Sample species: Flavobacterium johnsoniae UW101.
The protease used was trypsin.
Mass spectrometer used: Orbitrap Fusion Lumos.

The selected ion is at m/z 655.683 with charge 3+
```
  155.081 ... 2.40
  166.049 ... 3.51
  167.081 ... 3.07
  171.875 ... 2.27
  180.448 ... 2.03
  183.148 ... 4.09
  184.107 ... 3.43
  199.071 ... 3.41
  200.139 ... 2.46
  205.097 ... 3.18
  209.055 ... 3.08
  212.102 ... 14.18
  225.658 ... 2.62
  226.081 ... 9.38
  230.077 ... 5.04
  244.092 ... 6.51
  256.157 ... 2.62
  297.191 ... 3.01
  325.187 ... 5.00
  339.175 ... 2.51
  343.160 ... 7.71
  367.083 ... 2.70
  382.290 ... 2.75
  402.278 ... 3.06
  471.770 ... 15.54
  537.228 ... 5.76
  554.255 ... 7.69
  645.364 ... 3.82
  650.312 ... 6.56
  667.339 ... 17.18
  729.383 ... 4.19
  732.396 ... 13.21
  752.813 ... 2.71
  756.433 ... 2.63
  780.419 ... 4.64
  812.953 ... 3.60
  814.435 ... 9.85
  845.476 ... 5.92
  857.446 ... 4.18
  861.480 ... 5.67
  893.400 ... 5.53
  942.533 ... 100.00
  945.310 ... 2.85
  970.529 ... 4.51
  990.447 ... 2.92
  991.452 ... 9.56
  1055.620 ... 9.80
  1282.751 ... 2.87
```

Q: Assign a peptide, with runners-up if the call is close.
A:
1) ENPNIDNIIPLSNEVRK | very high, 99%

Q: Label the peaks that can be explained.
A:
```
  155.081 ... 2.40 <none>
  166.049 ... 3.51 <none>
  167.081 ... 3.07 <none>
  171.875 ... 2.27 <none>
  180.448 ... 2.03 <none>
  183.148 ... 4.09 <none>
  184.107 ... 3.43 <NP-CO internal>
  199.071 ... 3.41 <none>
  200.139 ... 2.46 <none>
  205.097 ... 3.18 <none>
  209.055 ... 3.08 <none>
  212.102 ... 14.18 <NP internal>
  225.658 ... 2.62 <none>
  226.081 ... 9.38 <b2-H2O>
  230.077 ... 5.04 <DN internal>
  244.092 ... 6.51 <b2>
  256.157 ... 2.62 <none>
  297.191 ... 3.01 <none>
  325.187 ... 5.00 <PNI internal>
  339.175 ... 2.51 <none>
  343.160 ... 7.71 <NID internal>
  367.083 ... 2.70 <none>
  382.290 ... 2.75 <none>
  402.278 ... 3.06 <y3>
  471.770 ... 15.54 <y8²⁺>
  537.228 ... 5.76 <none>
  554.255 ... 7.69 <PNIDN internal>
  645.364 ... 3.82 <y5>
  650.312 ... 6.56 <none>
  667.339 ... 17.18 <PNIDNI internal>
  729.383 ... 4.19 <none>
  732.396 ... 13.21 <y6>
  752.813 ... 2.71 <none>
  756.433 ... 2.63 <none>
  780.419 ... 4.64 <none>
  812.953 ... 3.60 <y14²⁺>
  814.435 ... 9.85 <none>
  845.476 ... 5.92 <y7>
  857.446 ... 4.18 <none>
  861.480 ... 5.67 <y15²⁺>
  893.400 ... 5.53 <b8-NH3>
  942.533 ... 100.00 <y8>
  945.310 ... 2.85 <none>
  970.529 ... 4.51 <none>
  990.447 ... 2.92 <none>
  991.452 ... 9.56 <none>
  1055.620 ... 9.80 <y9>
  1282.751 ... 2.87 <y11>
```

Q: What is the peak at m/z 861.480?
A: The peak at m/z 861.480 comes from y15²⁺, that is, the last 15 residues (PNIDNIIPLSNEVRK), charge 2+.

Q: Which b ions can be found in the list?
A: b2.

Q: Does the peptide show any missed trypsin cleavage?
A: 1 in total, after R16.

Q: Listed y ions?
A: y3, y5, y6, y7, y8, y9, y11, y14 and y15.